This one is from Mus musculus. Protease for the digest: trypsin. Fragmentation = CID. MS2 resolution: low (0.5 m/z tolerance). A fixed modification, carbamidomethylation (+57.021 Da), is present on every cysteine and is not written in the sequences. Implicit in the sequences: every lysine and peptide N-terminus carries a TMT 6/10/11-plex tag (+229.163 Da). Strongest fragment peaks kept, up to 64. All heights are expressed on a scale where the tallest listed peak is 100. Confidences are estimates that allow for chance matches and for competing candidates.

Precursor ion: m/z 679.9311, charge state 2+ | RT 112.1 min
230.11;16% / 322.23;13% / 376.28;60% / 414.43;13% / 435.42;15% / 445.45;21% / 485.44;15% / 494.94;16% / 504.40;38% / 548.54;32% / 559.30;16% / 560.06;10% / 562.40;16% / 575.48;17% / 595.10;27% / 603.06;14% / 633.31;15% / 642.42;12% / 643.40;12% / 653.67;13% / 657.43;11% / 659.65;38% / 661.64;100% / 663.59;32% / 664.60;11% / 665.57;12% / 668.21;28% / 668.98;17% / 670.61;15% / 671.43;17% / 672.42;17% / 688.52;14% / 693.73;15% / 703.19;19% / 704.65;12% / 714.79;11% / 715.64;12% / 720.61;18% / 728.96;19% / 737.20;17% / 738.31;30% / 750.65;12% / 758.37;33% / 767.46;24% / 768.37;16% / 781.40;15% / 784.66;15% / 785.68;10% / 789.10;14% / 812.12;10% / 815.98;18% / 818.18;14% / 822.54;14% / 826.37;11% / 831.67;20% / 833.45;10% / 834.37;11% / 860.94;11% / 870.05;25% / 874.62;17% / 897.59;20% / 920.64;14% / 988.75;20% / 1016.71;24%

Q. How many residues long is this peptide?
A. 8 residues.

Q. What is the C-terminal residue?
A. K, that is, lysine.

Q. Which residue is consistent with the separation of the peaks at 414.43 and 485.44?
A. The difference is 71.01, which corresponds to alanine (A), residue mass 71.04.

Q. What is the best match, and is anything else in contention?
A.
1. IAAWLAQK	very high

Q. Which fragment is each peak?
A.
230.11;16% [unknown] / 322.23;13% [unknown] / 376.28;60% [y1] / 414.43;13% [b2] / 435.42;15% [unknown] / 445.45;21% [unknown] / 485.44;15% [b3] / 494.94;16% [unknown] / 504.40;38% [y2] / 548.54;32% [unknown] / 559.30;16% [unknown] / 560.06;10% [unknown] / 562.40;16% [unknown] / 575.48;17% [y3] / 595.10;27% [unknown] / 603.06;14% [unknown] / 633.31;15% [unknown] / 642.42;12% [unknown] / 643.40;12% [unknown] / 653.67;13% [unknown] / 657.43;11% [unknown] / 659.65;38% [unknown] / 661.64;100% [unknown] / 663.59;32% [unknown] / 664.60;11% [unknown] / 665.57;12% [unknown] / 668.21;28% [unknown] / 668.98;17% [unknown] / 670.61;15% [unknown] / 671.43;17% [b4] / 672.42;17% [unknown] / 688.52;14% [y4] / 693.73;15% [unknown] / 703.19;19% [unknown] / 704.65;12% [unknown] / 714.79;11% [unknown] / 715.64;12% [unknown] / 720.61;18% [unknown] / 728.96;19% [unknown] / 737.20;17% [unknown] / 738.31;30% [unknown] / 750.65;12% [unknown] / 758.37;33% [unknown] / 767.46;24% [unknown] / 768.37;16% [unknown] / 781.40;15% [unknown] / 784.66;15% [unknown] / 785.68;10% [unknown] / 789.10;14% [unknown] / 812.12;10% [unknown] / 815.98;18% [unknown] / 818.18;14% [unknown] / 822.54;14% [unknown] / 826.37;11% [unknown] / 831.67;20% [unknown] / 833.45;10% [unknown] / 834.37;11% [unknown] / 860.94;11% [unknown] / 870.05;25% [unknown] / 874.62;17% [y5] / 897.59;20% [unknown] / 920.64;14% [unknown] / 988.75;20% [unknown] / 1016.71;24% [y7]

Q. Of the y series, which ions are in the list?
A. y1, y2, y3, y4, y5 and y7.

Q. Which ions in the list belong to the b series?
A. b2, b3 and b4.

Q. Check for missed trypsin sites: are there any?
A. Zero missed sites.